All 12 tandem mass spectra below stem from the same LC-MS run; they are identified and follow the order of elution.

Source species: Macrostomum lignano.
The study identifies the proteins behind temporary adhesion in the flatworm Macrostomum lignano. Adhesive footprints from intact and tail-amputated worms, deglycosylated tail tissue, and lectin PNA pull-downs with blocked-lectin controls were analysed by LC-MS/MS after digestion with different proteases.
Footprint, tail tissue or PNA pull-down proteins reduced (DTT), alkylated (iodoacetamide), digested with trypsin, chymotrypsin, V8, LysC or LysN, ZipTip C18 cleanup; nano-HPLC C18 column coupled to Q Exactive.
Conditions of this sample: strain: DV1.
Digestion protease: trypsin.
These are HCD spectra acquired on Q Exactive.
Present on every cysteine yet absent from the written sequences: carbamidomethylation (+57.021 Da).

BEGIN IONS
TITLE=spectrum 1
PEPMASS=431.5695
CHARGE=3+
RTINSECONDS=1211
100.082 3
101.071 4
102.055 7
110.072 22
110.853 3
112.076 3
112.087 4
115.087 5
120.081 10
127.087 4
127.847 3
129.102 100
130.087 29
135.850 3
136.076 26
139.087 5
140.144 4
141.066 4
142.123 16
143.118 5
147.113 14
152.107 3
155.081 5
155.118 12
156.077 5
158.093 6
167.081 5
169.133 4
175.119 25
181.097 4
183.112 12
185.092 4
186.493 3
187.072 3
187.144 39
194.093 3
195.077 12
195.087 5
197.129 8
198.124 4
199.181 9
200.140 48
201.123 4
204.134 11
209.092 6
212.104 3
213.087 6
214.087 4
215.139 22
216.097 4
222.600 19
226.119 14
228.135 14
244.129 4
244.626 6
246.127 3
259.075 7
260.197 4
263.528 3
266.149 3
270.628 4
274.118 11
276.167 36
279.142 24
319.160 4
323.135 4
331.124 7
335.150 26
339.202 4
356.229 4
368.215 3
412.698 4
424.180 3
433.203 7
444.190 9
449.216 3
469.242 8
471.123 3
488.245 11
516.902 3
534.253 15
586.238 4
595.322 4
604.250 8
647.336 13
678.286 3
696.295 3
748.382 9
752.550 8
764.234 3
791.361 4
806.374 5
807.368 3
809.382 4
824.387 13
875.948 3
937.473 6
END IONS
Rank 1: KNLINDRYEK
Confidence: very likely
Formula: C56H93N17O18; Theoretical neutral mass: 1291.6884 Da; Order not fixed by the main ion series: K1-L3, N5-D6, R7-E9
Peak labels: 102.06 -> imm(E), 112.09 -> imm(R-NH3), 129.10 -> y1-H2O, 130.09 -> y1-NH3, 136.08 -> imm(Y), 147.11 -> y1, 226.12 -> b2-NH3, 339.20 -> b3-NH3, 356.23 -> b3, 412.70 -> y6(2+), 469.24 -> y7(2+), 595.32 -> y4, 806.37 -> y6-H2O, 807.37 -> y6-NH3, 824.39 -> y6, 937.47 -> y7

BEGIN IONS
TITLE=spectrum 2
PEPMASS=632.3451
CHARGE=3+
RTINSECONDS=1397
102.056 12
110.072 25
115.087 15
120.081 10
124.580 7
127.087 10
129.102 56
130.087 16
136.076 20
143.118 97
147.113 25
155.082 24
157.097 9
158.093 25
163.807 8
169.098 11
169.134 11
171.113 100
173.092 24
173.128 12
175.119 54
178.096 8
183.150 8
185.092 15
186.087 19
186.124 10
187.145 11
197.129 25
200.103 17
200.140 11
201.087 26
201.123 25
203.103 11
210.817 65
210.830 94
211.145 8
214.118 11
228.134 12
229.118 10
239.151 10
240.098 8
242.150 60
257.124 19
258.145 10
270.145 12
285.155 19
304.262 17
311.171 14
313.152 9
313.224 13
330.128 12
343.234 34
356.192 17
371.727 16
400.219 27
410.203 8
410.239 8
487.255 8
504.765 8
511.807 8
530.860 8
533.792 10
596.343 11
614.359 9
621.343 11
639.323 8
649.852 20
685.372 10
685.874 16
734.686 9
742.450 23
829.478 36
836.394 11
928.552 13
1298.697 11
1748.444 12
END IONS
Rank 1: VAAVNAAGPSEVSPSSKPVK
Confidence: near certain
Formula: C82H139N23O28; Theoretical neutral mass: 1894.0160 Da; Order not fixed by the main ion series: V1-A2, V4-A6, P9-E11, P14-K17, P18-V19
Peak labels: 102.06 -> imm(E), 129.10 -> y1-H2O, 130.09 -> y1-NH3, 143.12 -> a2, 147.11 -> y1, 171.11 -> b2, 200.10 -> internal AAG, 242.15 -> b3, 257.12 -> internal NAA, 285.16 -> internal AVN, 313.15 -> internal AGPS, 343.23 -> y3, 356.19 -> internal AAVN, 371.73 -> y7(2+), 400.22 -> internal PSSK, 596.34 -> internal PSSKPV, 621.34 -> y12(2+), 649.85 -> y13(2+), 685.37 -> y14(2+), 742.45 -> y7, 829.48 -> y8, 928.55 -> y9, 1298.70 -> y13

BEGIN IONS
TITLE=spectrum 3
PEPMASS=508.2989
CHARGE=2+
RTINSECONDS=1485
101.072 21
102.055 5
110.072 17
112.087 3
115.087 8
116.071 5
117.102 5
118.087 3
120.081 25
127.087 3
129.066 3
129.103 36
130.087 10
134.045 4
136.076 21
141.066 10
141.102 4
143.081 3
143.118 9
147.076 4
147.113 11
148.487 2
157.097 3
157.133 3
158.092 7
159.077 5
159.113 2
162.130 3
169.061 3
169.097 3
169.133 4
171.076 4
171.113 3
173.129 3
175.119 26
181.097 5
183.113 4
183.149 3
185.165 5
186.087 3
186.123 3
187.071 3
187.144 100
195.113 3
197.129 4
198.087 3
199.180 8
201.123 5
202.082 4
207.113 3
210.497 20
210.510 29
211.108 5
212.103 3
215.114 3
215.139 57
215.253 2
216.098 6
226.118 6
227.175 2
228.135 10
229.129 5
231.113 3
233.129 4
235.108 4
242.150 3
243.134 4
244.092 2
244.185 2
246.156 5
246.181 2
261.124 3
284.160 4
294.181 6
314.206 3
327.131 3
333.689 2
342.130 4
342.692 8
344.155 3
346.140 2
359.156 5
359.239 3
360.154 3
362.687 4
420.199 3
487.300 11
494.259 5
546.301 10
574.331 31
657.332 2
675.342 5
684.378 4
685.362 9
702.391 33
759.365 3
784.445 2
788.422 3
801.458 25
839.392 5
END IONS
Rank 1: TLVQSGAIAR
Confidence: near certain
Formula: C43H78N14O14; Theoretical neutral mass: 1014.5822 Da; Order not fixed by the main ion series: T1-L2, G6-A7
Peak labels: 101.07 -> imm(Q), 112.09 -> imm(R-NH3), 129.07 -> internal GA, 158.09 -> y1-NH3, 175.12 -> y1, 187.14 -> a2, 197.13 -> b2-H2O, 198.09 -> internal QS-H2O, 215.14 -> b2, 216.10 -> internal QS, 228.14 -> internal VQ, 229.13 -> y2-NH3, 242.15 -> internal GAI, 246.16 -> y2, 314.21 -> b3, 342.69 -> y7-H2O(2+), 344.16 -> internal QSGA, 359.24 -> y3, 487.30 -> y5, 574.33 -> y6, 684.38 -> y7-H2O, 685.36 -> y7-NH3, 702.39 -> y7, 801.46 -> y8

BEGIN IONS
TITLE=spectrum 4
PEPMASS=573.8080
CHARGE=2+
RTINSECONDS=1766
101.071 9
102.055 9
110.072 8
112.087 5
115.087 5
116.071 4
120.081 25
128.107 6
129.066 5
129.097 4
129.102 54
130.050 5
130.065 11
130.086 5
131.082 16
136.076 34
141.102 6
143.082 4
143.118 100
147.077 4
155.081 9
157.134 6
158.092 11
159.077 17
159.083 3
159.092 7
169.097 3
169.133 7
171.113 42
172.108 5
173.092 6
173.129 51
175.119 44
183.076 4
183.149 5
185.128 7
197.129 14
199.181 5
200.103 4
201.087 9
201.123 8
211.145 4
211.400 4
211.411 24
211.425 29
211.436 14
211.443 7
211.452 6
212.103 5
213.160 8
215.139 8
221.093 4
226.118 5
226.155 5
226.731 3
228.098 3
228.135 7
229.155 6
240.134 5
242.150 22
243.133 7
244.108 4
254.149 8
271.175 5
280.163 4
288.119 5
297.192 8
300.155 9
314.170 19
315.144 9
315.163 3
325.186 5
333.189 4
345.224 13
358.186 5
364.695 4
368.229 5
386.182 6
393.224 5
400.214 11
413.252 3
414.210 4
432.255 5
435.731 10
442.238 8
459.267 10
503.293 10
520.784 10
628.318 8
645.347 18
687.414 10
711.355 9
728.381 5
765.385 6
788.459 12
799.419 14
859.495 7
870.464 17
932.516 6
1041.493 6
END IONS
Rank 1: SAEATLAAVSAR
Confidence: very likely
Formula: C47H83N15O18; Theoretical neutral mass: 1145.6041 Da; Order not fixed by the main ion series: S1-A2, L6-A7, S10-A11
Peak labels: 102.06 -> imm(E), 112.09 -> imm(R-NH3), 131.08 -> a2, 158.09 -> y1-NH3, 159.08 -> b2, 175.12 -> y1, 288.12 -> b3, 333.19 -> y3, 432.26 -> y4, 503.29 -> y5, 687.41 -> y7, 788.46 -> y8, 859.50 -> y9

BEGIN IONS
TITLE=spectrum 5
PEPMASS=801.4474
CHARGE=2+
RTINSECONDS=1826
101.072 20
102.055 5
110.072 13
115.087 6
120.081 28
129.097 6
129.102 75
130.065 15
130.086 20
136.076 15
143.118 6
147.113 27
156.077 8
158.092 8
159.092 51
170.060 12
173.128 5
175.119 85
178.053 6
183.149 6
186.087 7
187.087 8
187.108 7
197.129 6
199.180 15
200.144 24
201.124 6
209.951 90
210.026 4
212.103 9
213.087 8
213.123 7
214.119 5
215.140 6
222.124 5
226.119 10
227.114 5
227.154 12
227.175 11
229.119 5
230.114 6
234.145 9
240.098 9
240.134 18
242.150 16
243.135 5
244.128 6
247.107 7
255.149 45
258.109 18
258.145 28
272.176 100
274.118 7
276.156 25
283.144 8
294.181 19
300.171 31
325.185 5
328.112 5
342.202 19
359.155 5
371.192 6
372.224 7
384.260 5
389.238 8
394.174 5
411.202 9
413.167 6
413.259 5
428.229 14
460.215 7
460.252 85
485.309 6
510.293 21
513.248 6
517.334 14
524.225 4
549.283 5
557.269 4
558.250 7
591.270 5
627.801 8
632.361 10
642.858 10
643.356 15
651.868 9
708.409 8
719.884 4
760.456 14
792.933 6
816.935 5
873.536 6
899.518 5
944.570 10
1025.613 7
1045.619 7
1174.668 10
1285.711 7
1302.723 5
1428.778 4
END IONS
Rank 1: WLQETALKDKIEK
Confidence: near certain
Formula: C73H120N18O22; Theoretical neutral mass: 1600.8825 Da; Order not fixed by the main ion series: none
Peak labels: 101.07 -> imm(Q), 102.06 -> imm(E), 129.10 -> y1-H2O, 130.09 -> y1-NH3, 147.11 -> y1, 159.09 -> imm(W), 258.15 -> y2-H2O, 272.18 -> a2, 276.16 -> y2, 300.17 -> b2, 359.16 -> internal QET, 371.19 -> internal LQE, 372.22 -> y6-NH3(2+), 389.24 -> y3, 411.20 -> b3-NH3, 428.23 -> b3, 485.31 -> internal LKDK, 517.33 -> y4, 557.27 -> b4, 632.36 -> y5, 642.86 -> y11-H2O(2+), 643.36 -> y11-NH3(2+), 651.87 -> y11(2+), 708.41 -> y12(2+), 719.88 -> b12-NH3(2+), 760.46 -> y6, 792.93 -> precursor-NH3(2+), 873.54 -> y7, 944.57 -> y8, 1045.62 -> y9, 1174.67 -> y10, 1285.71 -> y11-NH3, 1302.72 -> y11

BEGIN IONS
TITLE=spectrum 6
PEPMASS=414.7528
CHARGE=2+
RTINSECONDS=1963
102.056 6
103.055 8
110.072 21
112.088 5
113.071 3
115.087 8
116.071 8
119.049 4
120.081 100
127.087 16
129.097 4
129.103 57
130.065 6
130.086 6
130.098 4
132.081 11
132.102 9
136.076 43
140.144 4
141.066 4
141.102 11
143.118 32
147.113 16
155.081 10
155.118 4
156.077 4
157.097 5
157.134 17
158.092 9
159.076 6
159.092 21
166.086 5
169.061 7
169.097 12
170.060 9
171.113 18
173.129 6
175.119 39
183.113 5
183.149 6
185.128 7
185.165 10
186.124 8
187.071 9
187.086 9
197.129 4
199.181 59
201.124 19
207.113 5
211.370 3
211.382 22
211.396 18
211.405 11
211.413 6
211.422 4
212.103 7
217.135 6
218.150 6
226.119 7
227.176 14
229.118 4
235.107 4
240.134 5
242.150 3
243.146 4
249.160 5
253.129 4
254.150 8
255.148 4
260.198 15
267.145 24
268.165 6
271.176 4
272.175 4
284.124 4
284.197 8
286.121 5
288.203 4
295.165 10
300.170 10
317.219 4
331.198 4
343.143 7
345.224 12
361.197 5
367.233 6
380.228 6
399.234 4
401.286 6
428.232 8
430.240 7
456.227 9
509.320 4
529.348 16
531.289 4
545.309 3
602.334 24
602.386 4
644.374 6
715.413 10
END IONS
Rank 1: LIGPGMIK
Confidence: very likely
Formula: C38H69N9O9S; Theoretical neutral mass: 827.4939 Da; Order not fixed by the main ion series: P4-M6
Peak labels: 129.10 -> y1-H2O, 130.09 -> y1-NH3, 147.11 -> y1, 199.18 -> a2, 227.18 -> b2, 260.20 -> y2, 284.20 -> b3, 545.31 -> y5, 602.33 -> y6, 715.41 -> y7

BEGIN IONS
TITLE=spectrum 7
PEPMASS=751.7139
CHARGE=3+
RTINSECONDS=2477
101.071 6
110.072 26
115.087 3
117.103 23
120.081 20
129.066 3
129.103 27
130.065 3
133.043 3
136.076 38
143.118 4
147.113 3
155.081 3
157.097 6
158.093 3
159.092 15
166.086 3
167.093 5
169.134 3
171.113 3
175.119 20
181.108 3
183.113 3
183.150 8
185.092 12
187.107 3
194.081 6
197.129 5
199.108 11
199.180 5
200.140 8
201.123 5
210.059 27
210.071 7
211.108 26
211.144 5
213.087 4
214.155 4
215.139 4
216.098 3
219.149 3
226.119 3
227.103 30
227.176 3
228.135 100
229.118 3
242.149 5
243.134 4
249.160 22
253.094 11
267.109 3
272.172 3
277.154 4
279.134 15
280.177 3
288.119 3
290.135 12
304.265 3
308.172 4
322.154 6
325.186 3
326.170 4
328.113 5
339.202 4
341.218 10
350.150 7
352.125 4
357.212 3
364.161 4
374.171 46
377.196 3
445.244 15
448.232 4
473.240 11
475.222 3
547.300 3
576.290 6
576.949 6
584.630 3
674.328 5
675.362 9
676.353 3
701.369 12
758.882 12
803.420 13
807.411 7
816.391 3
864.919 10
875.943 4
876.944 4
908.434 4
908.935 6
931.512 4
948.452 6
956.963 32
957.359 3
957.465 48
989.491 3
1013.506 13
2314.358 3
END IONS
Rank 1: VQLPSPDDIAQERQEMQLR
Confidence: near certain
Formula: C94H157N29O33S; Theoretical neutral mass: 2252.1219 Da; Order not fixed by the main ion series: V1-Q2, I9-Q14, M16-L18
Peak labels: 101.07 -> imm(Q), 158.09 -> y1-NH3, 175.12 -> y1, 200.14 -> a2, 211.11 -> b2-NH3, 228.14 -> b2, 328.11 -> internal PDD, 339.20 -> internal QLP, 341.22 -> b3, 547.30 -> y4, 676.35 -> y5, 701.37 -> y11(2+), 758.88 -> y12(2+), 816.39 -> y13(2+), 864.92 -> y14(2+), 908.43 -> y15(2+), 908.94 -> y15(2+) iso1, 956.96 -> y16(2+), 957.47 -> y16(2+) iso1, 1013.51 -> y17(2+)

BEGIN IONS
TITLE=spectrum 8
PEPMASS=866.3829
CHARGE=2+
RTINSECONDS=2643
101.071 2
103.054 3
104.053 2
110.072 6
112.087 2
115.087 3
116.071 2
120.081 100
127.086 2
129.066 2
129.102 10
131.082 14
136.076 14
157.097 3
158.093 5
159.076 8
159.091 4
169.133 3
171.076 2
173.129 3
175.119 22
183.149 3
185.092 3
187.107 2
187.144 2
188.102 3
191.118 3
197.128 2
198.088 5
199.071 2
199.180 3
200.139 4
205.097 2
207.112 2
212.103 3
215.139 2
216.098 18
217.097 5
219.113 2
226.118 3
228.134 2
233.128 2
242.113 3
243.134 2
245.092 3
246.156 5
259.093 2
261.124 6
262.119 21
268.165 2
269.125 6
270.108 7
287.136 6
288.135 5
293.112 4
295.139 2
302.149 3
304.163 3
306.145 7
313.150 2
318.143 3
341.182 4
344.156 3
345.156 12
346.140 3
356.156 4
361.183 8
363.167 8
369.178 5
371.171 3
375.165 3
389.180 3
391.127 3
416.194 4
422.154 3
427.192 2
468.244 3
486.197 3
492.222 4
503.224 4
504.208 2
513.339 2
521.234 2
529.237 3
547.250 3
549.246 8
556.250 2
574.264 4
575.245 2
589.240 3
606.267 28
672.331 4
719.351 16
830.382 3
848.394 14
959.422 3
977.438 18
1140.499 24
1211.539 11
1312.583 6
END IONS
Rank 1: SAFNTAYEELGGMGER
Confidence: near certain
Formula: C73H110N20O27S; Theoretical neutral mass: 1730.7570 Da; Order not fixed by the main ion series: S1-A2
Peak labels: 104.05 -> imm(M), 112.09 -> imm(R-NH3), 120.08 -> imm(F), 131.08 -> a2, 136.08 -> imm(Y), 158.09 -> y1-NH3, 159.08 -> b2, 175.12 -> y1, 188.10 -> internal NT-CO, 191.12 -> internal AF-CO, 198.09 -> internal NT-H2O, 215.14 -> internal EL-CO, 216.10 -> internal NT, 219.11 -> internal AF, 228.13 -> internal LGG, 243.13 -> internal EL, 259.09 -> internal EE, 262.12 -> internal FN, 287.14 -> y2-NH3, 288.14 -> b3-H2O, 293.11 -> internal YE, 304.16 -> y2, 306.15 -> b3, 344.16 -> y3-NH3, 345.16 -> internal FNT-H2O, 361.18 -> y3, 363.17 -> internal FNT, 422.15 -> internal YEE, 492.22 -> y4, 503.22 -> b5-H2O, 504.21 -> b5-NH3, 521.23 -> b5, 549.25 -> y5, 574.26 -> b6-H2O, 575.25 -> b6-NH3, 589.24 -> y6-NH3, 606.27 -> y6, 719.35 -> y7, 830.38 -> y8-H2O, 848.39 -> y8, 959.42 -> y9-H2O, 977.44 -> y9, 1140.50 -> y10, 1211.54 -> y11, 1312.58 -> y12

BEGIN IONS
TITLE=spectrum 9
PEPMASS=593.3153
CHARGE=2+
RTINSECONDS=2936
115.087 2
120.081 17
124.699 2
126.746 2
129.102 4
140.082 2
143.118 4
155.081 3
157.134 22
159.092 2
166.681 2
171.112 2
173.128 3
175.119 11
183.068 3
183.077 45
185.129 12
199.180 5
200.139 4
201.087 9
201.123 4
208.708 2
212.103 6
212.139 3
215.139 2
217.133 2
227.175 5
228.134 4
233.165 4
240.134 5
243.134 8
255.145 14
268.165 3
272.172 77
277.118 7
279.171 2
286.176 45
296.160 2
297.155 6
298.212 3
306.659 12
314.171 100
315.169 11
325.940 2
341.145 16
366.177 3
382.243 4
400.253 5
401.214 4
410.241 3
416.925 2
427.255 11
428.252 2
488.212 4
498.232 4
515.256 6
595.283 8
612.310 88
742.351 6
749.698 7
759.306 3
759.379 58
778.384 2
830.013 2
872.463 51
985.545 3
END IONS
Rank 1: [Acetyl]-SAILFPNEPR
Confidence: near certain
Formula: C54H84N14O16; Theoretical neutral mass: 1184.6190 Da; Order not fixed by the main ion series: S1-A2
Peak labels: 120.08 -> imm(F), 157.13 -> internal AI-CO, 175.12 -> y1, 183.08 -> b2-H2O, 185.13 -> internal AI, 199.18 -> internal IL-CO, 201.09 -> b2, 212.10 -> internal PN, 227.18 -> internal IL, 255.15 -> y2-NH3, 272.17 -> y2, 286.18 -> a3, 296.16 -> b3-H2O, 298.21 -> internal AIL, 306.66 -> y5(2+), 314.17 -> b3, 341.15 -> internal PNE, 401.21 -> y3, 427.26 -> b4, 488.21 -> internal FPNE, 498.23 -> y4-NH3, 515.26 -> y4, 595.28 -> y5-NH3, 612.31 -> y5, 742.35 -> y6-NH3, 759.38 -> y6, 872.46 -> y7, 985.55 -> y8

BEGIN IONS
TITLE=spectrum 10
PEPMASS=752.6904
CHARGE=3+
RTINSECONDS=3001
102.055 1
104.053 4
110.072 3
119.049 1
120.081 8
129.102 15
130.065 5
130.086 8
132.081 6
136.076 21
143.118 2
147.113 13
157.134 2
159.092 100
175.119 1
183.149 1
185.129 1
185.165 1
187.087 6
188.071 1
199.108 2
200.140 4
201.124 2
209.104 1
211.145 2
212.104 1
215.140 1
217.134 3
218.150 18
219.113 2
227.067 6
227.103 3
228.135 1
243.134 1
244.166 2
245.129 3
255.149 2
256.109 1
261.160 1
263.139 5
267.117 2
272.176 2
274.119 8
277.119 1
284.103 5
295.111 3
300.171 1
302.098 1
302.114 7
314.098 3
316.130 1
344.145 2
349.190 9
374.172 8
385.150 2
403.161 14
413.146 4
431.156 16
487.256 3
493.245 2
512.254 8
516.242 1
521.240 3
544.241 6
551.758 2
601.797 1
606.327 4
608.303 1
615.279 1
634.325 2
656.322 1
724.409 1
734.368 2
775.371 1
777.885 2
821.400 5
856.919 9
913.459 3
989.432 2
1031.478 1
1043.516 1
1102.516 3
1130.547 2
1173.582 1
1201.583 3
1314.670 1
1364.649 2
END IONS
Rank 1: [Acetyl]-SDWLASSGVSNRDDLVYMAK
Confidence: near certain
Formula: C97H150N26O34S; Theoretical neutral mass: 2255.0528 Da; Order not fixed by the main ion series: S1-W3, G8-V9, S10-D14, L15-V16
Peak labels: 102.06 -> a1, 104.05 -> imm(M), 129.10 -> y1-H2O, 130.09 -> y1-NH3, 136.08 -> imm(Y), 147.11 -> y1, 157.13 -> internal LA-CO, 159.09 -> imm(W), 185.13 -> internal LA, 200.14 -> y2-H2O, 201.12 -> y2-NH3, 218.15 -> y2, 227.07 -> b2-H2O, 263.14 -> internal VY, 267.12 -> internal YM-CO, 272.18 -> internal WL-CO, 274.12 -> internal DW-CO, 295.11 -> internal YM, 300.17 -> internal WL, 302.11 -> internal DW, 344.15 -> internal DDL, 349.19 -> y3, 403.16 -> a3, 413.15 -> b3-H2O, 431.16 -> b3, 512.25 -> y4, 516.24 -> a4, 544.24 -> b4, 615.28 -> b5, 656.32 -> y11(2+), 724.41 -> y6, 734.37 -> y13(2+), 777.89 -> y14(2+), 821.40 -> y15(2+), 856.92 -> y16(2+), 913.46 -> y17(2+)

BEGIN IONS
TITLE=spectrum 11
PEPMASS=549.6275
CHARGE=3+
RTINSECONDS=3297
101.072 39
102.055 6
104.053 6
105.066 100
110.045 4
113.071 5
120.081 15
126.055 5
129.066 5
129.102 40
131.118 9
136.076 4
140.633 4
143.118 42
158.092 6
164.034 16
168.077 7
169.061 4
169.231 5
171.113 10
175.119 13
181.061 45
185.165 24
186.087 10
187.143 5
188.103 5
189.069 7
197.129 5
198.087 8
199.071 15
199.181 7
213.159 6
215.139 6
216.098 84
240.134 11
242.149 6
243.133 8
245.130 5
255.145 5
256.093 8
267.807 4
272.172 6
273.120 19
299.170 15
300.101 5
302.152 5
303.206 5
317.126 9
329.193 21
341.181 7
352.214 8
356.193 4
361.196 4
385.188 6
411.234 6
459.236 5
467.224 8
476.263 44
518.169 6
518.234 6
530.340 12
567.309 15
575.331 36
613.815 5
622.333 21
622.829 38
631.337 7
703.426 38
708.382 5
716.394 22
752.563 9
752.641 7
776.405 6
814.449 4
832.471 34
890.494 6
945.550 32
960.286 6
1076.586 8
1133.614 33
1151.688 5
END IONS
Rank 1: SQGLQGMLEKVFGPR
Confidence: near certain
Formula: C72H119N21O21S; Theoretical neutral mass: 1645.8610 Da; Order not fixed by the main ion series: S1-Q2
Peak labels: 101.07 -> imm(Q), 102.06 -> imm(E), 104.05 -> imm(M), 120.08 -> imm(F), 143.12 -> internal GL-CO, 158.09 -> y1-NH3, 171.11 -> internal GL, 175.12 -> y1, 186.09 -> internal QG, 188.10 -> a2, 189.07 -> internal GM, 198.09 -> b2-H2O, 199.07 -> b2-NH3, 215.14 -> internal LE-CO, 216.10 -> b2, 242.15 -> internal LQ, 243.13 -> internal LE, 245.13 -> internal ML, 255.15 -> y2-NH3, 256.09 -> b3-NH3, 272.17 -> y2, 273.12 -> b3, 299.17 -> internal QGL, 302.15 -> internal GML, 317.13 -> internal QGM, 329.19 -> y3, 352.21 -> y6(2+), 356.19 -> internal GLQG, 459.24 -> y4-NH3, 476.26 -> y4, 567.31 -> y10(2+), 575.33 -> y5, 622.33 -> y11-H2O(2+), 622.83 -> y11-NH3(2+), 631.34 -> y11(2+), 703.43 -> y6, 716.39 -> y13(2+), 814.45 -> y7-H2O, 832.47 -> y7, 945.55 -> y8, 1076.59 -> y9, 1133.61 -> y10

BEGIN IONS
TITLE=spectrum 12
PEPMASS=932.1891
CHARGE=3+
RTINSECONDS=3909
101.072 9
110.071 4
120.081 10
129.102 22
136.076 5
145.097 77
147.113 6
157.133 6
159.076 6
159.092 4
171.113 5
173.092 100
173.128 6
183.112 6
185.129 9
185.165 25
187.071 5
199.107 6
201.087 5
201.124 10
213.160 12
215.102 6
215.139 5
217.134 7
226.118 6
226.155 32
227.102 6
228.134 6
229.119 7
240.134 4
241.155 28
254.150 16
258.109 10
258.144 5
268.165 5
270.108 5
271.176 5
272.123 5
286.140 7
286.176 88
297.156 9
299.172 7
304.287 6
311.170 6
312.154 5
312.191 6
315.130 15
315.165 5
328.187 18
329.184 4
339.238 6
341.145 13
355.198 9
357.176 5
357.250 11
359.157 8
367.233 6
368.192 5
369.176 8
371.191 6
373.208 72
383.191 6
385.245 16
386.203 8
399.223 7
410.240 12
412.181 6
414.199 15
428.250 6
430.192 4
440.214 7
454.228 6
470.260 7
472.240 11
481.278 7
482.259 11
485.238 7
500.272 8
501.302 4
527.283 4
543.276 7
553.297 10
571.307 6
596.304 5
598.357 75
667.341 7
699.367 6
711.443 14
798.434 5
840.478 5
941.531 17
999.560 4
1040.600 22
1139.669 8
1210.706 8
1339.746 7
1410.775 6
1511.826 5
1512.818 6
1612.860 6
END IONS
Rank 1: TALVDAAGVASLLTTAEAVVTEIPKPEK
Confidence: near certain
Formula: C124H212N30O42; Theoretical neutral mass: 2793.5375 Da; Order not fixed by the main ion series: T1-A2, A7-G8, A10-T14, P26-E27
Peak labels: 129.10 -> y1-H2O, 145.10 -> a2, 147.11 -> y1, 157.13 -> internal AL-CO, 159.08 -> internal AS, 171.11 -> internal VA, 173.09 -> b2, 173.13 -> internal SL-CO, 183.11 -> internal SL-H2O, 185.13 -> internal AL, 185.17 -> internal LV-CO, 187.07 -> internal DA, 199.11 -> internal PE-CO, 201.09 -> internal AE, 201.12 -> internal SL, 213.16 -> internal LV, 215.10 -> internal VD, 215.14 -> internal LT, 226.16 -> internal PK, 227.10 -> internal PE, 228.13 -> internal AGV, 258.11 -> internal DAA, 258.14 -> y2-H2O, 268.17 -> b3-H2O, 272.12 -> internal AEA, 286.14 -> internal VDA, 286.18 -> b3, 299.17 -> internal AAGV, 315.13 -> internal DAAG, 315.17 -> internal GVAS, 328.19 -> internal LVD, 339.24 -> internal IPK, 355.20 -> y3-H2O, 357.18 -> internal VDAA, 357.25 -> a4, 367.23 -> b4-H2O, 371.19 -> internal AEAV, 373.21 -> y3, 385.25 -> b4, 399.22 -> internal ALVD, 482.26 -> b5-H2O, 500.27 -> b5, 501.30 -> y4, 553.30 -> b6-H2O, 571.31 -> b6, 598.36 -> y5, 699.37 -> b8, 711.44 -> y6, 798.43 -> b9, 840.48 -> y7, 941.53 -> y8, 1040.60 -> y9, 1139.67 -> y10, 1210.71 -> y11, 1339.75 -> y12, 1410.78 -> y13, 1511.83 -> y14, 1512.82 -> y14 iso1